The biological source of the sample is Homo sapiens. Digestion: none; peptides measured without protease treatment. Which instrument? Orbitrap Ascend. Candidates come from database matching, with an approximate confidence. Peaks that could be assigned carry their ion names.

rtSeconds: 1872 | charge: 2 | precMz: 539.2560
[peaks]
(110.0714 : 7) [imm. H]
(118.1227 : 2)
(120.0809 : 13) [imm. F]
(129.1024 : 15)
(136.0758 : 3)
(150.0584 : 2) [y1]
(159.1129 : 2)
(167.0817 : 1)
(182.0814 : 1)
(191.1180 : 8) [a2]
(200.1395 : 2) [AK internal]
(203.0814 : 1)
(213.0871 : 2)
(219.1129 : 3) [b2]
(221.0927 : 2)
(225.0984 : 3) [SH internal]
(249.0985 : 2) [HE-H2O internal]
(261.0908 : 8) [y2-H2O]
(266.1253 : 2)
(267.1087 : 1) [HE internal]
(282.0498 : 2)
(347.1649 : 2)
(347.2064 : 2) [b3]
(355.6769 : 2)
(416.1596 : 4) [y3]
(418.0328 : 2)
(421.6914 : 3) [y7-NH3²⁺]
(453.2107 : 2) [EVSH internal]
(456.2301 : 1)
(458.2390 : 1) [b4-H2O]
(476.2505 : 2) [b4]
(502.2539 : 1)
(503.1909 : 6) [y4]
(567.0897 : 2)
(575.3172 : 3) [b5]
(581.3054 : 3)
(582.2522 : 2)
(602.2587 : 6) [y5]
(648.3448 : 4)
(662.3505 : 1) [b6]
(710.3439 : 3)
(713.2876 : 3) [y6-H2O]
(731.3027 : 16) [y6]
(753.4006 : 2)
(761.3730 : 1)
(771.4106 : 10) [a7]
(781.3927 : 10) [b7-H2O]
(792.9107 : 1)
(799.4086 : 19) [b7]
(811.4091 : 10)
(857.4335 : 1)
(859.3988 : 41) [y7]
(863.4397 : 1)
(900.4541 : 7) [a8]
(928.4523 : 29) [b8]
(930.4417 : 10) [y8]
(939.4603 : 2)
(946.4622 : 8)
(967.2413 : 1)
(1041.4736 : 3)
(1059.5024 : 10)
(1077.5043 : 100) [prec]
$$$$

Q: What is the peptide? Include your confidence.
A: FAKEVSHEM, probability 99%

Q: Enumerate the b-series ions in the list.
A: b2, b3, b4, b5, b6, b7 and b8.

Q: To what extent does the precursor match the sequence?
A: Using the theoretical m/z of 539.2553, one obtains an error of +1.3 ppm.